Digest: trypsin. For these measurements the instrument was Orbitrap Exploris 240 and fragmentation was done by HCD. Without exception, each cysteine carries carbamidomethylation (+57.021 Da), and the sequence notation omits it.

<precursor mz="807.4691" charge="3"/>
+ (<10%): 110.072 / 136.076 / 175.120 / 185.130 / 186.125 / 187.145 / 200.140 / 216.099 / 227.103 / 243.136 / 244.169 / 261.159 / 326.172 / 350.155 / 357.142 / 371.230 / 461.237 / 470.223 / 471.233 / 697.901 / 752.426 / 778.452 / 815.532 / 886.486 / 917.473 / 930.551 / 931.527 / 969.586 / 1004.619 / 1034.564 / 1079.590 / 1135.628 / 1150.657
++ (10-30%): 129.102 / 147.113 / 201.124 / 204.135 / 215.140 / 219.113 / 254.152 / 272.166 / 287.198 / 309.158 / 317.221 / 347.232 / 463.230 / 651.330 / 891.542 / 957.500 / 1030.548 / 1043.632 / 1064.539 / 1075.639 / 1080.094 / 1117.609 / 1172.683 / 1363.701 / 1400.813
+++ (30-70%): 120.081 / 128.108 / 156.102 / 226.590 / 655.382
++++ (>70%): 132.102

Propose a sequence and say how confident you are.
KGVQEIPPNATIELDIELLSIK
Chance of being right: 0.99

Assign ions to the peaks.
y1-H2O+ = 129.102, y1+ = 147.113, b2+ = 186.125, y5++ = 287.198, int. PPN = 309.158, y3+ = 347.232, b6+ = 655.382, b7+ = 752.426, y7+ = 815.532, y8+ = 930.551, y17-NH3++ = 931.527, b10+ = 1034.564, y9+ = 1043.632, b11-H2O+ = 1117.609, b11+ = 1135.628, y10+ = 1172.683

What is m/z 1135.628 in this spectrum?
The ion b11+ gives the peak at m/z 1135.628; it corresponds to the first 11 residues (KGVQEIPPNAT), charge 1+.

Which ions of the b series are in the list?
b2, b6, b7, b10 and b11.